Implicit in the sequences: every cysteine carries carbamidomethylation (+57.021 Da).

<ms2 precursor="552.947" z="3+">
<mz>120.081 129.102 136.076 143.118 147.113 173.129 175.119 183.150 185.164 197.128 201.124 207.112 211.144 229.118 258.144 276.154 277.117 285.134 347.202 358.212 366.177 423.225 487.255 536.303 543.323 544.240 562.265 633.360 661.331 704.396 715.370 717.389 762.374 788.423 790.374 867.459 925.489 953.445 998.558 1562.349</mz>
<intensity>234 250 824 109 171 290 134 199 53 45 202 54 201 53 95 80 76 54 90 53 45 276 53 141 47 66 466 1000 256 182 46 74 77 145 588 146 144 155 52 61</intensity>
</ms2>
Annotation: 120.081 [Imm-F], 129.102 [y1-H2O+], 136.076 [Imm-Y], 147.113 [y1+], 183.150 [int(PL-CO)], 201.124 [int(EV-CO)], 211.144 [int(PL)], 229.118 [int(EV)], 258.144 [y2-H2O+], 276.154 [y2+], 277.117 [int(FE)], 358.212 [int(PLF)], 423.225 [y3+], 487.255 [int(PLFE)], 536.303 [y4+], 562.265 [b4+], 633.360 [y5+], 661.331 [b5+], 704.396 [y6+], 762.374 [a6+], 790.374 [b6+], 867.459 [y7+], 953.445 [b7+]
Hits:
* ERFEVEYAPLFEK: 99%
Modified residues: none
Share of listed intensity explained: 79%
Cleavages seen: 9 of 12
Neutral mass: 1655.819 Da
Stretches of unproven order: E1-E4

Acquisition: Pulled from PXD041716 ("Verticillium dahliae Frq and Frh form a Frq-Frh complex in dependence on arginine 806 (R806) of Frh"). This sample is of Verticillium dahliae JR2 origin. Sample conditions: strain: JR2; material: mycelium; medium: simulated xylem medium; time: 2 days; extract: GFP pull-down eluate. Cleavage enzyme: trypsin. Spectrometer: Q Exactive HF. Where isotope peaks gave a fragment's charge, it was converted to its singly charged m/z.